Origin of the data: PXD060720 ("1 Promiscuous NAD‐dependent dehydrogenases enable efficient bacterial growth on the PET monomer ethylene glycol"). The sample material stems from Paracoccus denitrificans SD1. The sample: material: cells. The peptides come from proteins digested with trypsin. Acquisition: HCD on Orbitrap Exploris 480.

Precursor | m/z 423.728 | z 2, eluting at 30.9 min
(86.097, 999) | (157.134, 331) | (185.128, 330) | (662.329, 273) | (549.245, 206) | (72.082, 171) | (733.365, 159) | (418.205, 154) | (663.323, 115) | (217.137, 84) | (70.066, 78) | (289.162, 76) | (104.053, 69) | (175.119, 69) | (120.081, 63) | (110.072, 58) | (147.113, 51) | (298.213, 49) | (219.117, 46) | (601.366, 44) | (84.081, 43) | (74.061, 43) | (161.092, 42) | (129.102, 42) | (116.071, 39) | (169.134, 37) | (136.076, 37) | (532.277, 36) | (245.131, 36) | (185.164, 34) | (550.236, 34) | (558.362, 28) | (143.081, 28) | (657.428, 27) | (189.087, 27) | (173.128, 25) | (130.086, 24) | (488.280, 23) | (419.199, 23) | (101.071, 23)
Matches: {"IALMEGGR": 0.99}
Formula: C35H63N11O11S | Share of listed intensity explained: 70% | Bonds covered: 6 of 7 | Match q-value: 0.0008 | Organism: Paracoccus denitrificans | Residues whose order the peaks leave open: none
Ions assigned: 86.097 immonium L/I, 157.134 a2, 185.128 b2, 662.329 y6, 549.245 y5, 733.365 y7, 418.205 y4, 217.137 internal LM-CO, 289.162 y3, 104.053 immonium M, 175.119 y1, 298.213 b3, 245.131 internal LM